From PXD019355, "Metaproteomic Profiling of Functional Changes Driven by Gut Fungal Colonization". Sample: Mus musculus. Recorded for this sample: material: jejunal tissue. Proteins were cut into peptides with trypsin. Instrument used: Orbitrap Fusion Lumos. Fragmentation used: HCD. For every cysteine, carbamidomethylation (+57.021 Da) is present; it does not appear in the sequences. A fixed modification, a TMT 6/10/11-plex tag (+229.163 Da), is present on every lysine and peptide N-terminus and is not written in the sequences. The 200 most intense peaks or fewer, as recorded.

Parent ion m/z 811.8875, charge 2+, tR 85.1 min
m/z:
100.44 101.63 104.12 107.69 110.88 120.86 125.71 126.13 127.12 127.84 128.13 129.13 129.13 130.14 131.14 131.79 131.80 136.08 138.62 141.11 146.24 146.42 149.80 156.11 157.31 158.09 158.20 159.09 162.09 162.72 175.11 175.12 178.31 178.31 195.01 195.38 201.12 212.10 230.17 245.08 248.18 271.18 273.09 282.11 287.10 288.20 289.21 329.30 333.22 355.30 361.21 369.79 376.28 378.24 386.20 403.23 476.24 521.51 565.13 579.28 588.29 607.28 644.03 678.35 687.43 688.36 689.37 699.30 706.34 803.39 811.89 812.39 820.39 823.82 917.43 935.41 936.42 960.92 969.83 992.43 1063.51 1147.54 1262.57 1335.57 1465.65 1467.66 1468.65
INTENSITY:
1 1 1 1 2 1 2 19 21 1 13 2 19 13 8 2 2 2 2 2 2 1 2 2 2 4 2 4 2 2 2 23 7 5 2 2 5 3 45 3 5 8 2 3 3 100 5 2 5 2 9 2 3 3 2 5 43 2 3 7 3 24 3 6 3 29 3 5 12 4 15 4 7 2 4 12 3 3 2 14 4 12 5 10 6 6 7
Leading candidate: MDMVNDGVEDLR
Chance of being right: 99%
Calculated monoisotopic mass: 1621.7643 Da
Precursor mass error: -2.4 ppm
Matched intensity: 79%
Cleavages seen: 10 of 11
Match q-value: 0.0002
Source protein: Glutathione S-transferase P 1 (Gstp1, P19157)
Organism: Mus musculus
Neutral mass: 1621.760 Da
Termini: one end was not made by the enzyme
Interpreted peaks: 288.20 [y2], 230.17 [whole tag], 476.24 [b2], 688.36 [y6], 607.28 [b3], 175.12 [y1], 127.12 [reporter ion], 126.13 [reporter ion], 129.13 [reporter ion], 811.89 [parent(2+)], 992.43 [b7], 128.13 [reporter ion], 130.14 [reporter ion], 935.41 [b6], 706.34 [b4], 1147.54 [y10], 1335.57 [b10], 361.21 [b1], 271.18 [y2-NH3], 131.14 [reporter ion], 820.39 [b5], 579.28 [a3], 678.35 [a4], 403.23 [y3], 333.22 [a1], 1262.57 [y11], 289.21 [y2 iso1], 158.09 [y1-NH3], 803.39 [y7], 812.39 [parent(2+) iso1], 917.43 [y8], 245.08 [int. ED], 689.37 [y6 iso1], 287.10 [int. NDG], 386.20 [y3-NH3], 129.13 [reporter ion]